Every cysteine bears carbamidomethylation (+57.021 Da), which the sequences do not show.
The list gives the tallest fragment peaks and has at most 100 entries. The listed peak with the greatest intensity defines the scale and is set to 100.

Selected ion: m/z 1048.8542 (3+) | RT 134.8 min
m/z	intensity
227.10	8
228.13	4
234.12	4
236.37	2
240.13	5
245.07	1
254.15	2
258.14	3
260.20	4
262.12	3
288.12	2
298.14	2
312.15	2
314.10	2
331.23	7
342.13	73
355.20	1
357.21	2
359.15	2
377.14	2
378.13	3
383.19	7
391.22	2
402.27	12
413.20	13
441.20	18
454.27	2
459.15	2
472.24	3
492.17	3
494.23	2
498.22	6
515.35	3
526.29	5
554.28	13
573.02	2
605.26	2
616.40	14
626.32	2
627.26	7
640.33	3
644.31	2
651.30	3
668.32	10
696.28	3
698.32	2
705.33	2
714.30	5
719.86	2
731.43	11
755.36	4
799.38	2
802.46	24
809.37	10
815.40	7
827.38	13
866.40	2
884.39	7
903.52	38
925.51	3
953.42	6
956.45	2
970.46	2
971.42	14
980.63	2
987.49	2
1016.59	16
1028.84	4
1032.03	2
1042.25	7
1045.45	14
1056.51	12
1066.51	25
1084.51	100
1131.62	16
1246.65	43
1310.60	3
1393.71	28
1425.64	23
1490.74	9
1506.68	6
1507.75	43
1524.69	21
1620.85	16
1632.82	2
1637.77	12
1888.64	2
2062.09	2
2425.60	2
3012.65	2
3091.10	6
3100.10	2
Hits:
- KEPVGEDESIPEDVLNFDDLTADTLAALK: 99%
Modified residues: none
Calculated mass: 3143.5398 Da
Intensity explained: 81%
Backbone bonds with an ion: 24 of 28
Source protein: Serine--tRNA ligase, cytoplasmic (Sars1, Q6P799)
Position in protein: 71-99
Species: Rattus norvegicus
Measured neutral mass: 3143.541 Da
Residues the ladder does not order: K1-E2, G5-E6, P11-E12, L28-K29
Explained peaks: b10 1084.51, internal PED 342.13, y12 1246.65, y14 1507.75, y9 903.52, y13 1393.71, b10-H2O 1066.51, y8 802.46, b13 1425.64, b14 1524.69, internal PEDV 441.20, y15 1620.85, y11 1131.62, y10 1016.59, b9 971.42, y6 616.40, internal PEDVL 554.28, b15 1637.77, y4 402.27, y7 731.43, internal PEDVLN 668.32, y14-NH3 1490.74, internal EP 227.10, y3 331.23, internal EPVG 383.19, internal PVGEDE 627.26, b8 884.39, b14-H2O 1506.68, b9-H2O 953.42, internal PVGED 498.22, b2-H2O 240.13, internal LN 228.13, b7 755.36, y2 260.20, internal NF-CO 234.12, internal FDD 378.13, y5 515.35, internal NF 262.12, internal NFDD 492.17, b2 258.14, b12 1310.60, b6 640.33, b8-H2O 866.40, b4 454.27, y7-H2O²⁺ 357.21, internal PVG 254.15, b6-NH3²⁺ 312.15, internal NFD 377.14, internal TAD 288.12, internal ED 245.07, b3 355.20

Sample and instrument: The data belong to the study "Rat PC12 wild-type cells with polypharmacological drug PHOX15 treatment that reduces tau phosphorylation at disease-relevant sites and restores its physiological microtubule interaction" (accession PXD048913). The sample originates from Rattus norvegicus. The protease here was trypsin. For these measurements the instrument was Q Exactive.